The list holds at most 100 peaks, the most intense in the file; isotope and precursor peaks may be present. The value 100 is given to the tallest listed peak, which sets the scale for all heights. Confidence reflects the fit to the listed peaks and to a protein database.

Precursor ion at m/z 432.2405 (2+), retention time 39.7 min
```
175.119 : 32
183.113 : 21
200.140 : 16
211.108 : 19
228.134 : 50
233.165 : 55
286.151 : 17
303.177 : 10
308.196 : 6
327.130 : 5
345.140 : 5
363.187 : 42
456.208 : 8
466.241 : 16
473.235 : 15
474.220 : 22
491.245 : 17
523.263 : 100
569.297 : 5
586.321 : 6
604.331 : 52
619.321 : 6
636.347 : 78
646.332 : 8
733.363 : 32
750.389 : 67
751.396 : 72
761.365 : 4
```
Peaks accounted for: y1 +R at 175.119; y2 +Q at 303.177; y3 +Y at 466.241; y4 +G at 523.263; y5 +I at 636.347; y6 +N at 750.389; b2 +IN at 228.134; y2-NH3 at 286.151; y5-NH3 at 619.321; y6-NH3 at 733.363; b2-NH3 at 211.108; a2 at 200.140
Peptide: INIGYQR (almost certain)
Mods: none | Molecular formula: C38H62N12O11 | Theoretical neutral mass: 862.4661 Da | Precursor error: +0.4 ppm | Cleavages seen: 6 of 6 | Cleavage: one end was not made by the enzyme | Order not shown by the fragments: none

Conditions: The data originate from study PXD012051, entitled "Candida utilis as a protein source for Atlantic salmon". The biological material was derived from Salmo salar. The sample: material: blood plasma. enzyme=trypsin. Spectra were acquired on Q Exactive.